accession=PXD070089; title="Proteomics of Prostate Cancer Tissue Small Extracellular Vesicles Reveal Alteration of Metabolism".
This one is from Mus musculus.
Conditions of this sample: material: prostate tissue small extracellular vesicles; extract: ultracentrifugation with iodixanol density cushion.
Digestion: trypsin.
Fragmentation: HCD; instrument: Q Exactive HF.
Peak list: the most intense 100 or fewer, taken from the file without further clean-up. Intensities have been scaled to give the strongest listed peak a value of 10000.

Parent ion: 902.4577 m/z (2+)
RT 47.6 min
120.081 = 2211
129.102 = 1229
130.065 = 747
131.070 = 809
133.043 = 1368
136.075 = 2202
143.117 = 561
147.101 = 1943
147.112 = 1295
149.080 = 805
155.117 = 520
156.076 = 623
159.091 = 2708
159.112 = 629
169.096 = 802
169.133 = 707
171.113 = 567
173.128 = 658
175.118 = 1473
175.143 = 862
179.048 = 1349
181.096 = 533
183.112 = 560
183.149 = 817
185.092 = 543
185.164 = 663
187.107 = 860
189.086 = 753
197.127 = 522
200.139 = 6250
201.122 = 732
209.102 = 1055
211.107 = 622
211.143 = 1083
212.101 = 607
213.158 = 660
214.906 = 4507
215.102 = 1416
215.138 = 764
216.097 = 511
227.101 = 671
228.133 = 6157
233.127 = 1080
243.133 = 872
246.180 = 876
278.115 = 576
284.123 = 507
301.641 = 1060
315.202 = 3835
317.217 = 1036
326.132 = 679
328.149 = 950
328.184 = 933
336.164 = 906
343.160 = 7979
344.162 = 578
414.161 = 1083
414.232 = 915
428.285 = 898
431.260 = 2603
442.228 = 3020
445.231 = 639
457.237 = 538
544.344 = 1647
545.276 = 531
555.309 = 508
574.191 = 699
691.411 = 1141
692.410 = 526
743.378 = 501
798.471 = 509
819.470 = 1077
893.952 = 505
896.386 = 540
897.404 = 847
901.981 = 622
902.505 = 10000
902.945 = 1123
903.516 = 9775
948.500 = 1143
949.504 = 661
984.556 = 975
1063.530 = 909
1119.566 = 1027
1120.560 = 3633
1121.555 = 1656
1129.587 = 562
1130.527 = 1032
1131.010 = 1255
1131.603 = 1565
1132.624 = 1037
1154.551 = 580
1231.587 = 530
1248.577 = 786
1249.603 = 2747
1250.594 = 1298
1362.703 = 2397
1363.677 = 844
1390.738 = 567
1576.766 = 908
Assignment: PSDNC[+57.0215]VFSVELQLPAK (confidence 90%)
Modifications: carbamidomethylation on C5 | Elemental formula: C79H126N20O26S | Calculated monoisotopic mass: 1802.8873 Da | Share of listed intensity explained: 15% | Bonds covered: 7 of 15 | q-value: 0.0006 | Precursor neutral mass: 1802.901 Da
Matched peaks: 147.112 (y1); 315.202 (y3); 428.285 (y4); 798.471 (y7); 1390.738 (y12); 185.092 (b2); 414.161 (b4); 574.191 (b5); 129.102 (y1-H2O); 200.139 (y2-H2O); 201.122 (y2-NH3); 120.081 (imm(F)); 133.043 (imm(C(cam)))